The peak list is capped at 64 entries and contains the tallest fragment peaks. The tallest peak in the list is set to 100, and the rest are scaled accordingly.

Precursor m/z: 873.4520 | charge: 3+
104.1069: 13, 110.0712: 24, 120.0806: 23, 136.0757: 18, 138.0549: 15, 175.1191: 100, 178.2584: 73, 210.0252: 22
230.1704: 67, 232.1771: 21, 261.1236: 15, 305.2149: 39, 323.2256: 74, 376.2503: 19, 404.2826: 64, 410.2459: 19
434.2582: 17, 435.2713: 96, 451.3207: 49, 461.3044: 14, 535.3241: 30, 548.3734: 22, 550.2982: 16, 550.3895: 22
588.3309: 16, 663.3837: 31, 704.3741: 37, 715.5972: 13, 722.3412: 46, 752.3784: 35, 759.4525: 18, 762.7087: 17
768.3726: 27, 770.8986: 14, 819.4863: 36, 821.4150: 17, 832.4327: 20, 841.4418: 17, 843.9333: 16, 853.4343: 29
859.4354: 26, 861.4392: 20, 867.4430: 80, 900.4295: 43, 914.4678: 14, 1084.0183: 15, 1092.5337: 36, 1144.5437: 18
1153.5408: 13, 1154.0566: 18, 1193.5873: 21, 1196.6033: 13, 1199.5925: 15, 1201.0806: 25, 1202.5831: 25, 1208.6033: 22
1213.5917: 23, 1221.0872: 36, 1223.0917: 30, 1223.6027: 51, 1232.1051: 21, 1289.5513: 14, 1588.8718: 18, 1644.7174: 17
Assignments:
ion	m/z
y1 +R	175.1191
y3 +FI	435.2713
y4 +D	550.2982
y5 +L	663.3837
y6 +R	819.4863
y6++	410.2459
y9++ +QID	588.3309
b1 +(tmtpro)-V	404.2826
b5	914.4678
b9++	722.3412
b12++ +QID	900.4295
b15++ +RLD	1092.5337
y13-H2O++	843.9333
b15-NH3++	1084.0183
precursor-H2O+++	867.4430
imm(F)	120.0806
imm(Y)	136.0757
whole tag	305.2149
ID: (tmtpro)-VYSMEEREDQIDRLDFIR (probable, 90%)
Mods: a TMTpro tag on the N-terminus | Chemical formula: C107[13C]7H181N29[15N]2O37S | Intensity explained: 38% | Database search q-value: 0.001 | From protein: Mitofusin-1 (Mfn1, Q811U4) | Residues: 367-384

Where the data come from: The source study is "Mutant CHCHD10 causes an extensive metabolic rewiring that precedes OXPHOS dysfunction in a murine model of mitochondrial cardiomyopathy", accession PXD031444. The sample analysed here came from Mus musculus. Sample details: material: heart. The proteins underwent trypsin digestion. How were the spectra acquired? On Orbitrap Fusion Lumos, using HCD.